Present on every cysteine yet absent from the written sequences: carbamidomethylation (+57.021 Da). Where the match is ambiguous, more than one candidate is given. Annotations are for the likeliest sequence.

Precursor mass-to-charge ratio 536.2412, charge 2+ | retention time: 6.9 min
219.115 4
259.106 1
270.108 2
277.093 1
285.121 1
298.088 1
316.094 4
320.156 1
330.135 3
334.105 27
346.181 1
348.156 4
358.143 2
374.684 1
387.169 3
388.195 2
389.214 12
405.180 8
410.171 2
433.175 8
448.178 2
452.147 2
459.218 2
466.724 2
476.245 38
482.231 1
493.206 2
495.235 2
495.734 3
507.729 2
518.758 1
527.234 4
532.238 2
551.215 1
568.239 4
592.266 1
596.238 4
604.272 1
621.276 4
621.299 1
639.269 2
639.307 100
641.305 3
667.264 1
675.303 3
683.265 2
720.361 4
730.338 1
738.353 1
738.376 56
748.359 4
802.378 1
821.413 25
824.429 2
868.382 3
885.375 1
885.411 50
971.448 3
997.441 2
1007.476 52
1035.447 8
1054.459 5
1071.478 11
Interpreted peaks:
m/z 270.108: b3-CH4SO
m/z 316.094: b3-H2O
m/z 320.156: y6++
m/z 334.105: b3
m/z 389.214: y4
m/z 405.180: a4
m/z 410.171: int M(ox)VY
m/z 433.175: b4
m/z 459.218: y5-NH3
m/z 476.245: y5
m/z 507.729: y9++
m/z 527.234: precursor-H2O++
m/z 532.238: b5-CH4SO
m/z 568.239: a5
m/z 596.238: b5
m/z 621.299: y6-H2O
m/z 639.307: y6
m/z 683.265: b6
m/z 720.361: y7-H2O
m/z 738.376: y7
m/z 821.413: y8-CH4SO
m/z 868.382: y8-NH3
m/z 885.411: y8
m/z 1071.478: precursor
Possible peptides:
* GEM(ox)VYSGNAK - very high, 99%
Chemical formula: C44H70N12O17S
Calculated mass: 1070.4703 Da
Explained intensity: 73%
Cleavages seen: 6 of 9
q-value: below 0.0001
Species: Saccharomyces cerevisiae

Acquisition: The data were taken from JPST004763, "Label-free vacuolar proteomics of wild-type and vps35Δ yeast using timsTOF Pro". Organism(s): Saccharomyces cerevisiae. Sample details: strain: BY4741; material: isolated vacuoles; genotype: wild type; time: stationary phase. The proteins were cleaved with trypsin. MS used: timsTOF Pro.